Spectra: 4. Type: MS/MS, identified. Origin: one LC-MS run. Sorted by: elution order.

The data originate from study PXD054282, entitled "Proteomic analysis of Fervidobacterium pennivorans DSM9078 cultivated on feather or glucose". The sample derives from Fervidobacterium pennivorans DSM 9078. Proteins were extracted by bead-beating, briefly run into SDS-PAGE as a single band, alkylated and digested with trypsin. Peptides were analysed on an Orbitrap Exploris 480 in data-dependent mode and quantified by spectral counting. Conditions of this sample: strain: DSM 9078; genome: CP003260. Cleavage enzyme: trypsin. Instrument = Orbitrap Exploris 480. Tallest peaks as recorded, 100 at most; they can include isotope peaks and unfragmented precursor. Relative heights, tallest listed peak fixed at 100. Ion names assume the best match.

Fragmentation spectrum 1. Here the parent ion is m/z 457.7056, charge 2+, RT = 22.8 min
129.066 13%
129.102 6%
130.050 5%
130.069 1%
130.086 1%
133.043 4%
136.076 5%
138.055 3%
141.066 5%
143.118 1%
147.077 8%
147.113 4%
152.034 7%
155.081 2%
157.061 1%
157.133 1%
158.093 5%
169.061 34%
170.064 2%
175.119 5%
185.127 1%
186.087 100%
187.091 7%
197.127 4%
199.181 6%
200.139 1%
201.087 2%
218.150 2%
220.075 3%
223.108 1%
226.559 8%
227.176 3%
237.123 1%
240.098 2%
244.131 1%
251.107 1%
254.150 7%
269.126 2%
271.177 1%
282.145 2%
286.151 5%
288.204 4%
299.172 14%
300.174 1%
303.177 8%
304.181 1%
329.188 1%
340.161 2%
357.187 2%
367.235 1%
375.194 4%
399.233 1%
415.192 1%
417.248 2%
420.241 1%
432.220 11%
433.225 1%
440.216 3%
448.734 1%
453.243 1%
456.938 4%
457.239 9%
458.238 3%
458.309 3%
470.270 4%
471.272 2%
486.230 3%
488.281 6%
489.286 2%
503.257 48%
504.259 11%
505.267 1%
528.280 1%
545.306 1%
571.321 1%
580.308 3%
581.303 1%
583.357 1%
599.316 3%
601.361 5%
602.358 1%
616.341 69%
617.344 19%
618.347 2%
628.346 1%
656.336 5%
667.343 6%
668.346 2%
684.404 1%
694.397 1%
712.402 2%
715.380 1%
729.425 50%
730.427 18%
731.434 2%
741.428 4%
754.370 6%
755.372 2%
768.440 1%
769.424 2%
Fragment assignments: 175.119: y(1), 288.204: y(2), 417.248: y(3), 580.308: y(4), 667.343: y(5), 754.370: y(6), 158.093: y(1)-NH3, 271.177: y(2)-NH3, 399.233: y(3)-H2O, 282.145: y(4)-NH3++, 133.043: a(1), 220.075: a(2), 136.076: Y immonium, 668.346: y(5) isotope, 755.372: y(6) isotope
Leading candidate: C[Carbamidomethyl]SSYEIR
Est. probability: 0.90
Modified residues: carbamidomethylation on C1
Theoretical neutral mass: 913.3964 Da

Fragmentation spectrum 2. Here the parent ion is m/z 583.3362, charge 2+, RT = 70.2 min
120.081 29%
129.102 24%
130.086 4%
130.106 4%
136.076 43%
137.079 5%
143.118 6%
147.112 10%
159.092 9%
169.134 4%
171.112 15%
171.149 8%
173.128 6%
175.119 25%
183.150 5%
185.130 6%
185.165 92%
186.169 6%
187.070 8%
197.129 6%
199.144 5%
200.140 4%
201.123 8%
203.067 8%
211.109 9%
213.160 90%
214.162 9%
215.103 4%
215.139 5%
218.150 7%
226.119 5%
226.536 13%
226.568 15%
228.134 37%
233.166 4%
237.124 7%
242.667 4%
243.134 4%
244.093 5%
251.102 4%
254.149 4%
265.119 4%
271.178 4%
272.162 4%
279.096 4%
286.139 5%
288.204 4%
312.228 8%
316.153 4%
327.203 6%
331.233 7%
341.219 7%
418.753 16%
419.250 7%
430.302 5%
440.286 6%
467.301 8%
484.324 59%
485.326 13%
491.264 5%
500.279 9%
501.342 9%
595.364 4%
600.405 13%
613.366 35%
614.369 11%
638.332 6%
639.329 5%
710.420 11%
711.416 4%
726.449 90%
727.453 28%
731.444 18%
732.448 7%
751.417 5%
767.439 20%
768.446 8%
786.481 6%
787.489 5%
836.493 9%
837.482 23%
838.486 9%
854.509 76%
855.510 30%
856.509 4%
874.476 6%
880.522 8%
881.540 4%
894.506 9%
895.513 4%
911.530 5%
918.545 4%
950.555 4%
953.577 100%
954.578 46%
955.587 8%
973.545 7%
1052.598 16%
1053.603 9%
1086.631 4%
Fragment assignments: 147.112: y(1), 218.150: y(2), 331.233: y(3), 430.302: y(4), 501.342: y(5), 600.405: y(6), 731.444: y(7), 894.506: y(8), 1052.598: y(10), 171.112: b(2), 272.162: b(3), 129.102: y(1)-H2O, 130.086: y(1)-NH3, 200.140: y(2)-H2O, 201.123: y(2)-NH3, 254.149: b(3)-H2O, 143.118: a(2), 136.076: Y immonium, 130.106: y(1)-H2O isotope, 137.079: Y immonium isotope, 732.448: y(7) isotope, 895.513: y(8) isotope, 1053.603: y(10) isotope
Leading candidate: IGTYMVAVLAK
Est. probability: 0.90
Modified residues: none
Theoretical neutral mass: 1164.6577 Da
Further peaks fit a co-eluting peptide: IVVQLEPVIR (2+, m/z 583.37): 175.119: y(1), 213.160: b(2), 288.204: y(2), 312.228: b(3), 440.286: b(4), 484.324: y(4), 613.366: y(5), 726.449: y(6), 854.509: y(7), 953.577: y(8)

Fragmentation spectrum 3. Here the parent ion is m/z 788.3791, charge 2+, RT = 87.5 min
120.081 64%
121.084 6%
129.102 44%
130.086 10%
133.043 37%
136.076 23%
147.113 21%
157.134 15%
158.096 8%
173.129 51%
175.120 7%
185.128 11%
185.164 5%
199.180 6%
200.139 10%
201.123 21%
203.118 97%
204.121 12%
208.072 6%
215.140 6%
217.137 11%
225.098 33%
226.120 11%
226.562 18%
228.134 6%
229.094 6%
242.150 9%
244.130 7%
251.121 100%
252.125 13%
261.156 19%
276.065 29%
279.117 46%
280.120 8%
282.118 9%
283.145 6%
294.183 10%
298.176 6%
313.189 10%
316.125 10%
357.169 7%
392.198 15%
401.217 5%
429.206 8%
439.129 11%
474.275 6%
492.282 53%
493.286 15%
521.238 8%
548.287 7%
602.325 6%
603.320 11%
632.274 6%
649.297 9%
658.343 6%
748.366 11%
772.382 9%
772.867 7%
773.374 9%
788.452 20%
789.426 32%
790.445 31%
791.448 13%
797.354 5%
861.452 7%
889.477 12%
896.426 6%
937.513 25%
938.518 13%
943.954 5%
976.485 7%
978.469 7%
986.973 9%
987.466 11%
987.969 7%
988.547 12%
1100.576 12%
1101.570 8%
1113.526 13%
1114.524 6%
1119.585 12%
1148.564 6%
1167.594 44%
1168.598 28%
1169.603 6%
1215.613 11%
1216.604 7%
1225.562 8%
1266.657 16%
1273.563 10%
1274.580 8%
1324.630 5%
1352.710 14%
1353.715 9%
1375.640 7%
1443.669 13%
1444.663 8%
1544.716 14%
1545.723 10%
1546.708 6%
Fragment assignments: 147.113: y(1), 294.183: y(2), 492.282: y(4), 790.445: y(7), 937.513: y(8), 1100.576: y(9), 1215.613: y(10), 1375.640: y(11), 201.123: b(2), 129.102: y(1)-H2O, 130.086: y(1)-NH3, 474.275: y(4)-H2O, 602.325: y(5)-H2O, 603.320: y(5)-NH3, 173.129: a(2), 439.129: internal C[Carbamidomethyl]DY, 120.081: F immonium, 133.043: C(cam) immonium, 136.076: Y immonium, 121.084: F immonium isotope, 493.286: y(4) isotope, 791.448: y(7) isotope, 938.518: y(8) isotope
Leading candidate: SLC[Carbamidomethyl]DYFGLQPTFK
Est. probability: 0.99
Modified residues: carbamidomethylation on C3
Theoretical neutral mass: 1574.7439 Da
Further peaks fit a co-eluting peptide: FMLSGGNITGLC[Carbamidomethyl]HDIVQEMNK (3+, m/z 788.71): 261.156: y(2), 279.117: b(2), 392.198: b(3), 521.238: y(4), 649.297: y(5), 748.366: y(6), 861.452: y(7), 978.469: b(10), 1273.563: y(10), 1443.669: y(12), 1544.716: y(13)

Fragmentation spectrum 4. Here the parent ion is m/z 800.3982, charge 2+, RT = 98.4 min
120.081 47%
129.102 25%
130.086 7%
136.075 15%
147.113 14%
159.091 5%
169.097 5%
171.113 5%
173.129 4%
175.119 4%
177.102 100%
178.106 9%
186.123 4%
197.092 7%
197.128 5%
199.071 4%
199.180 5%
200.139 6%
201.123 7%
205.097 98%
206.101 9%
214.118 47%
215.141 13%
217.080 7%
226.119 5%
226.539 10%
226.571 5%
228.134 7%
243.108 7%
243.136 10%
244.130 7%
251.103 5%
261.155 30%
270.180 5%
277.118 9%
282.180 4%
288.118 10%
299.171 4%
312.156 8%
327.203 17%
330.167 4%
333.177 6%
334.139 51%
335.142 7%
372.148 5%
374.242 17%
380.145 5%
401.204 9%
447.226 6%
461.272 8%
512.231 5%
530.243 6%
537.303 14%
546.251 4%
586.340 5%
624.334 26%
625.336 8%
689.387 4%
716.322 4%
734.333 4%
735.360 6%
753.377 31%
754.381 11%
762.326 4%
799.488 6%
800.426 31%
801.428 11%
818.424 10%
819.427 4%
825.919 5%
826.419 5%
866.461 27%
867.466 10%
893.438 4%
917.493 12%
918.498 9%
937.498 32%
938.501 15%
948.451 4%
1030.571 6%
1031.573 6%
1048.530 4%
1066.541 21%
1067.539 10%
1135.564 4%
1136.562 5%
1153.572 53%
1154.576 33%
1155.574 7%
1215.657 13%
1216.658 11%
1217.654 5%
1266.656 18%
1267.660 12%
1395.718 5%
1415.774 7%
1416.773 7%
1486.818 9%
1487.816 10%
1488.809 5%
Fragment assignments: 147.113: y(1), 261.155: y(2), 374.242: y(3), 537.303: y(4), 624.334: y(5), 753.377: y(6), 866.461: y(7), 937.498: y(8), 1066.541: y(9), 1153.572: y(10), 1266.656: y(11), 205.097: b(2), 334.139: b(3), 447.226: b(4), 734.333: b(7), 129.102: y(1)-H2O, 130.086: y(1)-NH3, 244.130: y(2)-NH3, 735.360: y(6)-H2O, 1048.530: y(9)-H2O, 1135.564: y(10)-H2O, 716.322: b(7)-H2O, 177.102: a(2), 173.129: internal LS-CO, 199.071: internal SE-H2O, 200.139: internal LN-CO, 201.123: internal LS, 217.080: internal SE, 228.134: internal LN, 243.136: internal EL, 251.103: internal SY, 277.118: internal FE, 288.118: internal SEA, 312.156: internal ELS-H2O, 330.167: internal ELS, 380.145: internal ESY, 401.204: internal LSEA, 120.081: F immonium, 136.075: Y immonium, 178.106: a(2) isotope, 206.101: b(2) isotope, 335.142: b(3) isotope, 625.336: y(5) isotope, 754.381: y(6) isotope, 867.466: y(7) isotope, 938.501: y(8) isotope, 1067.539: y(9) isotope, 1136.562: y(10)-H2O isotope, 1154.576: y(10) isotope, 1155.574: y(10) 2nd isotope, 1267.660: y(11) isotope
Leading candidate: GFELSEAIESYLNK
Est. probability: 0.99
Modified residues: none
Theoretical neutral mass: 1598.7828 Da
Further peaks fit a co-eluting peptide: VNLLENQVASLGQIVEEVKADK (3+, m/z 799.44): 214.118: b(2), 327.203: b(3), 333.177: y(3), 461.272: y(4), 689.387: y(6), 818.424: y(7), 917.493: y(8), 1030.571: y(9), 1215.657: y(11), 1415.774: y(13), 1486.818: y(14)